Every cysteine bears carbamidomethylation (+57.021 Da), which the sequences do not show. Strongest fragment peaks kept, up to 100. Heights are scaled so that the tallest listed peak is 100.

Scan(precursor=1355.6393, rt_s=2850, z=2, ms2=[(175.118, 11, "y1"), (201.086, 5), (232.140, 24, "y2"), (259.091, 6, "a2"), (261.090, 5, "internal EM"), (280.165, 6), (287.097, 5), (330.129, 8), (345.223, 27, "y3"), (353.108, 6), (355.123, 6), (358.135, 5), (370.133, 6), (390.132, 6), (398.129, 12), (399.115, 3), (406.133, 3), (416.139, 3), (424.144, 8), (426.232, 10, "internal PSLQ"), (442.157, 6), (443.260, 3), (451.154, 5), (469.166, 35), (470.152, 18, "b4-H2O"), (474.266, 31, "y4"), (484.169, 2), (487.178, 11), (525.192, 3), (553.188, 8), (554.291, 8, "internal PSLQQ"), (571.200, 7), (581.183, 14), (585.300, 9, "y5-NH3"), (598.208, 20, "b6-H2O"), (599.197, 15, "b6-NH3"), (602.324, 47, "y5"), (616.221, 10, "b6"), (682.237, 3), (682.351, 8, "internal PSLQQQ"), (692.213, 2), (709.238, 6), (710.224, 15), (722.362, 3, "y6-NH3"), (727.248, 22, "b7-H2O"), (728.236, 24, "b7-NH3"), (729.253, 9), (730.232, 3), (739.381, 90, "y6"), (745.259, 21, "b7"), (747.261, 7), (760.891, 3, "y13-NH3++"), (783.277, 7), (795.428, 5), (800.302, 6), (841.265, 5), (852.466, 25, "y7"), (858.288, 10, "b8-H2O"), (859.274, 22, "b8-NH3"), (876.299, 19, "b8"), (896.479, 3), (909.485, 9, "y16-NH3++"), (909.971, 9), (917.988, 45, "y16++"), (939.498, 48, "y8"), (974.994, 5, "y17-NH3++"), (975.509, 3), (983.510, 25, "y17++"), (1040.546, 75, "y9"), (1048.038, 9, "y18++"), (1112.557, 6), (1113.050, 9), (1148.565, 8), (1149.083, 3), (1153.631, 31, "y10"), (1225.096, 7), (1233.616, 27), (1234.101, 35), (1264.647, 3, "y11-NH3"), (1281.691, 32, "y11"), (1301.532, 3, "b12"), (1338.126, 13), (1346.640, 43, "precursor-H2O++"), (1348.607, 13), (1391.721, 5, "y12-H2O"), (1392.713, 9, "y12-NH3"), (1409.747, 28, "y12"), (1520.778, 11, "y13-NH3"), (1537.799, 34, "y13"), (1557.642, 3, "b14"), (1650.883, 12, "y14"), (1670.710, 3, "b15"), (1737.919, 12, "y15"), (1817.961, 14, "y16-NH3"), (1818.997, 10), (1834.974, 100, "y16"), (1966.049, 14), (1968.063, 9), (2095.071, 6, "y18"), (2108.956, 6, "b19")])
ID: (+42.01)-EDSNAGEMPSLQQQITSLHQELGR [99%]
Mods: acetylation on the N-terminus
Molecular formula: C111H180N34O43S
Mass error: -0.9 ppm
Intensity explained: 72%
Bonds covered: 18 of 23
Precursor neutral mass: 2709.264 Da
Order taken from the database: E1-G6

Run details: Sample organism: Homo sapiens. Peptides were fragmented with HCD.